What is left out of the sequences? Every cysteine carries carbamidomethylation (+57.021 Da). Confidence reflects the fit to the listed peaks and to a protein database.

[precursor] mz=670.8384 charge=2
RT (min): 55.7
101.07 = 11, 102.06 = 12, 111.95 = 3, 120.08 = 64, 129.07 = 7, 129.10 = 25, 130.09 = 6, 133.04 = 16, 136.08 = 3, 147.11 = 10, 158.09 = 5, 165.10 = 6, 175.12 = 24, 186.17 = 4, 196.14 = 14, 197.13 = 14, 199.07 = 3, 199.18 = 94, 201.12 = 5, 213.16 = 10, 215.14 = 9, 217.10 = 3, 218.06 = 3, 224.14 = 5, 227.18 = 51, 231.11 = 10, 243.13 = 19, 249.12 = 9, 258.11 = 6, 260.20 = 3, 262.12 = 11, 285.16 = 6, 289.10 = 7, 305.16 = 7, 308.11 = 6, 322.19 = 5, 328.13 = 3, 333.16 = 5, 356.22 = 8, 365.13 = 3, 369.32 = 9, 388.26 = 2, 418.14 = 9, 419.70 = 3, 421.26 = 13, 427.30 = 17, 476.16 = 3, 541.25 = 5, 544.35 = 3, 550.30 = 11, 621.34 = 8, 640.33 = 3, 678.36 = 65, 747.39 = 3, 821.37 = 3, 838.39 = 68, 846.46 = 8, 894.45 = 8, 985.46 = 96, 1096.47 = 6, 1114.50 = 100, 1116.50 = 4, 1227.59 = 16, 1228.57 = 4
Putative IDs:
- ILEFCGAEVFR - 0.99
Formula: C61H93N15O17S
Calculated mass: 1339.6595 Da
Explained intensity: 76%
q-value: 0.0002
Measured neutral mass: 1339.662 Da
Annotated peaks:
- y1 +R, 175.12
- y2 +F, 322.19
- y3 +V, 421.26
- y4 +E, 550.30
- y5 +A, 621.34
- y6 +G, 678.36
- y7 +C, 838.39
- y7²⁺, 419.70
- y8 +F, 985.46
- y9 +E, 1114.50
- y10 +L, 1227.59
- b2 +IL, 227.18
- b3 +E, 356.22
- y1-NH3, 158.09
- y2-NH3, 305.16
- y7-NH3, 821.37
- a2, 199.18
- int GA-CO, 101.07
- int GA, 129.07
- int LE-CO, 215.14
- int CG, 218.06
- int LE, 243.13
- int GAE, 258.11
- int CGA, 289.10
- int FC, 308.11
- int FCG, 365.13
- int CGAE, 418.14
- imm(E), 102.06
- imm(F), 120.08
- imm(C(cam)), 133.04

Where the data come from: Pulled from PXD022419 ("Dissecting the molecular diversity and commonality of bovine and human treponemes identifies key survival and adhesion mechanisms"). Sample conditions: organism: Treponema pedis; material: cell pellet. The sample was digested using trypsin. Source instrument: Q Exactive.